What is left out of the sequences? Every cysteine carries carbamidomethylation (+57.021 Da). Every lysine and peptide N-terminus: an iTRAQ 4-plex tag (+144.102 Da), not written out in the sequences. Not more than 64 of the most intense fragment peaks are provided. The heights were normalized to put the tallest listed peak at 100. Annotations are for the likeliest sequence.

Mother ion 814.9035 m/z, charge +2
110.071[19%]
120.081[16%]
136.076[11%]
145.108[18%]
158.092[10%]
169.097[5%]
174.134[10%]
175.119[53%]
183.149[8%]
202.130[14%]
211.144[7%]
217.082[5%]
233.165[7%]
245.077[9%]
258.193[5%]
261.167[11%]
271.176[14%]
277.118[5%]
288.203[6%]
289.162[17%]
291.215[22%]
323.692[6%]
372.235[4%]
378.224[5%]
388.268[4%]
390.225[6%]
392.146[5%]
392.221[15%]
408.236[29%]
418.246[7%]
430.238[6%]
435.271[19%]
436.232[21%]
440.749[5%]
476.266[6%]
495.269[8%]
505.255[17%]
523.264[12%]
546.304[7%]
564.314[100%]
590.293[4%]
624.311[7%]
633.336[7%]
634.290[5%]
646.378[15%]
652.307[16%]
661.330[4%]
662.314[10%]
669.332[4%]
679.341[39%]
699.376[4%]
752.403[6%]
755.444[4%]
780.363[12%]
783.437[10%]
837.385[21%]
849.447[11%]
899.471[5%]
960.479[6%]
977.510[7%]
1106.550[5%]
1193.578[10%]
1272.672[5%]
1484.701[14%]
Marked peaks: 175.119: y(1)+, 288.203: y(2)+, 435.271: y(3)+, 564.314: y(4)+, 679.341: y(5)+, 849.447: y(7)+, 977.510: y(8)+, 1106.550: y(9)+, 1193.578: y(10)+, 202.130: b(1)+, 289.162: b(2)+, 436.232: b(3)+, 523.264: b(4)+, 652.307: b(5)+, 780.363: b(6)+, 837.385: b(7)+, 158.092: y(1)-NH3+, 271.176: y(2)-NH3+, 418.246: y(3)-NH3+, 546.304: y(4)-H2O+, 661.330: y(5)-H2O+, 662.314: y(5)-NH3+, 960.479: y(8)-NH3+, 505.255: b(4)-H2O+, 634.290: b(5)-H2O+, 174.134: a(1)+, 261.167: a(2)+, 408.236: a(3)+, 495.269: a(4)+, 624.311: a(5)+, 217.082: int. SE, 245.077: int. N[Deamidated]E, 277.118: int. EF, 392.146: int. N[Deamidated]EF, 120.081: Imm-F, 145.108: tag ion
Possible identities:
- GSFSEQGIN[Deamidated]EFLR, very strong, 99%
Precursor mass error: -2.4 ppm
Bonds covered: 12 of 12
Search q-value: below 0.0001

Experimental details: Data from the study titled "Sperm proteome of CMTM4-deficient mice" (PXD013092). Organism(s): Mus musculus. Conditions of this sample: material: sperm; itraq mix: Cmtm4 knockout and wild type. The peptides come from proteins digested with trypsin. Mass spectrometer used: Q Exactive.